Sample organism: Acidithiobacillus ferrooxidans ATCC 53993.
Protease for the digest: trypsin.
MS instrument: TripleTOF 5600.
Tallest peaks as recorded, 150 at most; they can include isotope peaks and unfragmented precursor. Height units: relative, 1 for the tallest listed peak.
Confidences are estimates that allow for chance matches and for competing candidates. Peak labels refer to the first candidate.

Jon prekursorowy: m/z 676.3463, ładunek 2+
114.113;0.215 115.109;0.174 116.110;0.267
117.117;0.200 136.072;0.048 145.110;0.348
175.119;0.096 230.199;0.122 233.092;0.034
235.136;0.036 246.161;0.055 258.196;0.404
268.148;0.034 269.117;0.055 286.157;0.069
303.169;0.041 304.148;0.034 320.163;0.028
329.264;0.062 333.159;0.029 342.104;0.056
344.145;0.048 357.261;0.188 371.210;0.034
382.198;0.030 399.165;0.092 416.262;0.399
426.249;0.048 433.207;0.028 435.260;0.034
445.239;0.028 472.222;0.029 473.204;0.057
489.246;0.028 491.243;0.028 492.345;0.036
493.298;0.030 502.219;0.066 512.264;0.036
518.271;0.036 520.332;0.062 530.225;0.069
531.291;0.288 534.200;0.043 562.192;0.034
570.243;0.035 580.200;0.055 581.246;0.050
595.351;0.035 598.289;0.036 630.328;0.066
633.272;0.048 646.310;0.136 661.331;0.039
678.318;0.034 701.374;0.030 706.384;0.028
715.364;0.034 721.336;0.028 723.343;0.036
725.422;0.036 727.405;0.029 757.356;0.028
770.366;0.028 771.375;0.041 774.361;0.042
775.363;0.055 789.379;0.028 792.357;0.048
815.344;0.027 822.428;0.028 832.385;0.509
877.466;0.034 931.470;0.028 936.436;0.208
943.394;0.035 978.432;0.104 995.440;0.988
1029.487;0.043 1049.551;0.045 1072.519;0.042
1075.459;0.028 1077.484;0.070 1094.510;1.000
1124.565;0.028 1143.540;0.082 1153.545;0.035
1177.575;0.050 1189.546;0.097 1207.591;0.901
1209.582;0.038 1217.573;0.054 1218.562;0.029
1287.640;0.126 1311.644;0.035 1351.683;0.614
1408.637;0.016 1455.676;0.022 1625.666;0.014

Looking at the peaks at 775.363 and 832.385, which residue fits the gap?
The difference is 57.022, which corresponds to glycine (G), residue mass 57.021.

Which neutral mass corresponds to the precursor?
In daltons, 1350.678, from (m/z − 1.00728) × 2.

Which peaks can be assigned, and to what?
175.12 (y1); 416.26 (y3); 531.29 (y4); 646.31 (y5); 775.36 (y6); 832.39 (y7); 995.44 (y8); 1094.51 (y9); 258.20 (b1); 357.26 (b2); 520.33 (b3); 706.38 (b5); 936.44 (b7); 1177.58 (b9); 757.36 (y6-H2O); 815.34 (y7-NH3); 978.43 (y8-NH3); 1077.48 (y9-NH3); 230.20 (a1); 329.26 (a2); 320.16 (internal VYG); 344.15 (internal DDL); 145.11 (tag ion); 114.11 (reporter); 115.11 (reporter); 116.11 (reporter); 117.12 (reporter)

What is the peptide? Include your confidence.
1) (+144.10)-IVYGEDDLQR, probability 99%

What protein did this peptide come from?
Carbamoyl phosphate synthase large chain (carB, A0A2W1K5Q4), residues 725 to 734.

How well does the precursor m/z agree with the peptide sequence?
m/z calculated: 676.3523. Resulting error: -8.9 ppm.